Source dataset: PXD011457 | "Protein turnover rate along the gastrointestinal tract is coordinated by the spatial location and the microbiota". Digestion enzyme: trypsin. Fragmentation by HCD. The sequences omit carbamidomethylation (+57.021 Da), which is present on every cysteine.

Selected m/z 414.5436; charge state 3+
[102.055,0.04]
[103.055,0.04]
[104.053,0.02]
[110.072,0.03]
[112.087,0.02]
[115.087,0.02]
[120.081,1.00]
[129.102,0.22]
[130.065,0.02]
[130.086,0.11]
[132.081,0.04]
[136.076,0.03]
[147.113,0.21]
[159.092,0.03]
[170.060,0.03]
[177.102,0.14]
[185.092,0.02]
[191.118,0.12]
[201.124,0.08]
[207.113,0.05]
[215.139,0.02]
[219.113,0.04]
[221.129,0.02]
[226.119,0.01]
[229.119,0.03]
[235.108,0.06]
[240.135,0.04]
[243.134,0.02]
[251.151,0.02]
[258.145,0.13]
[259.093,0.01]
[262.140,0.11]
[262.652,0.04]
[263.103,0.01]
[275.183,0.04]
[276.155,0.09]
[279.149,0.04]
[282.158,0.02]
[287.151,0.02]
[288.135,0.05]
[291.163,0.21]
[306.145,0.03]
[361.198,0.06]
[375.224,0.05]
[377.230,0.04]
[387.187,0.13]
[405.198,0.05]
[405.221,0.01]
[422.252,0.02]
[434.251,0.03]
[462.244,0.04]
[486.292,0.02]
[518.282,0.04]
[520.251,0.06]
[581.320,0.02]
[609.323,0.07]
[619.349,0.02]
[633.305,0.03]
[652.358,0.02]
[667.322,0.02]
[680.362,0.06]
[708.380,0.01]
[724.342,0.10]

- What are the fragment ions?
  - 102.055: Imm-E
- 112.087: Imm-R-NH3
- 120.081: Imm-F
- 129.102: y1-H2O
- 130.086: y1-NH3
- 147.113: y1
- 177.102: a2
- 201.124: DI-CO internal
- 215.139: IE-CO internal
- 229.119: DI internal
- 235.108: FD-CO internal
- 243.134: IE internal
- 258.145: y2-H2O
- 259.093: EE internal
- 263.103: FD internal
- 276.155: y2
- 361.198: b3
- 387.187: y3-H2O
- 405.198: y3
- 405.221: FRT internal
- 434.251: a4
- 462.244: b4
- 518.282: y4
- 520.251: RTFD internal
- 633.305: y5
- 724.342: b6

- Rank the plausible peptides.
  GFRTFDIEEK (confidence 0.99)

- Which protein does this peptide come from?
  N-acetyllactosaminide beta-1,3-N-acetylglucosaminyltransferase 2 (B3GNT2, Q9Z222), residues 352 to 361.

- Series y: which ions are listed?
  y1, y2, y3, y4 and y5.

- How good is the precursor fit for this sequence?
  theoretical_mz=414.5435; error=+0.1 ppm.

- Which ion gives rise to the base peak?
  Ion: Imm-F. m/z: 120.081. Corresponds to the immonium ion of phenylalanine.